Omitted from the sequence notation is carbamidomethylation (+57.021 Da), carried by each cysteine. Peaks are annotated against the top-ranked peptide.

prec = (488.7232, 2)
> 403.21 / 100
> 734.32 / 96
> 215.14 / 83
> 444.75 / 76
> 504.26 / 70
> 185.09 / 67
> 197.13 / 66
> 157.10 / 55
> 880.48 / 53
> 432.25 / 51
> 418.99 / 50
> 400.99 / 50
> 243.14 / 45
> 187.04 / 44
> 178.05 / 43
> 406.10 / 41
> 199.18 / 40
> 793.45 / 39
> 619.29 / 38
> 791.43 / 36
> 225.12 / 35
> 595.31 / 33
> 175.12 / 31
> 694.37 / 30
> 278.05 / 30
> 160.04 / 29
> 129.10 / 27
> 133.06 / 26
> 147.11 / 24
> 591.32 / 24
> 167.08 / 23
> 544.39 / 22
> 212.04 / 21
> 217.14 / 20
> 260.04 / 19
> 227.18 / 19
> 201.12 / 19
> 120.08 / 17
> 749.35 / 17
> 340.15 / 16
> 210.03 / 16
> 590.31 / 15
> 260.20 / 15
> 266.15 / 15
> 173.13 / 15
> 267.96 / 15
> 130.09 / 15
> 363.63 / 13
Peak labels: 175.12: y1; 403.21: y3; 504.26: y4; 619.29: y5; 734.32: y6; 243.14: b2; 225.12: b2-H2O; 340.15: b3-H2O; 215.14: a2
Ranking: {"ELDDTPMR": "confident, 99%"}
Calculated monoisotopic mass: 975.4331 Da; Precursor error: -1.3 ppm; Matched intensity: 29%; Bond coverage: 5 of 7

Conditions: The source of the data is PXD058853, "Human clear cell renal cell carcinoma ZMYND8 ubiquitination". Biological source: Homo sapiens. The sample: strain: HEK293T; material: cell lysate immunoprecipitate; genotype: overexpression of tagged ZMYND8, ubiquitin and SPOP. The protease here was trypsin. Instrument: LTQ Orbitrap Elite. Multiply charged fragments may be listed at their singly charged m/z, since the data were charge-deconvoluted.